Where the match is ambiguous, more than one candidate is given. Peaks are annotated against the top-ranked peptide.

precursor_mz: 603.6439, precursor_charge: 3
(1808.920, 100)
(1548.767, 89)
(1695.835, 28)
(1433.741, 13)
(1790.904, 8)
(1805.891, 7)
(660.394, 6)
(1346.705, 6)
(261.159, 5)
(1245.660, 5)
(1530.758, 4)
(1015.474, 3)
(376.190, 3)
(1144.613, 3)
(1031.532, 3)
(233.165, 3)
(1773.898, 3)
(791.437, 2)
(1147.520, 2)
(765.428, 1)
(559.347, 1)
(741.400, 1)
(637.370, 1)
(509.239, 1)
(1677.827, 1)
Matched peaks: y4 (637.370), y5 (765.428), y7 (1031.532), y8 (1144.613), y9 (1245.660), y10 (1346.705), y11 (1433.741), y12 (1548.767), y13 (1695.835), b2 (261.159), b3 (376.190), y12-H2O (1530.758), y13-H2O (1677.827), a2 (233.165), precursor (1808.920)
Shortlist:
1. LFDSTTLEHQK[hydroxyisobutyryl]TFR (prob. 0.85)
PTMs: hydroxyisobutyrylation on K11
Elemental formula: C81H125N21O26
Cleavages seen: 9 of 13
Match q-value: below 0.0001
Protein match: Eukaryotic translation initiation factor 3 subunit I (Eif3i, Q9QZD9)
Organism: Mus musculus
Order not shown by the fragments: E8-H9, K11-R14

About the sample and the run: Organism: Mus musculus. Experimental condition: material: kidney. Proteins were digested with trypsin. Note that the instrument was timsTOF Pro. Note that fragments of known charge are reported as if singly charged.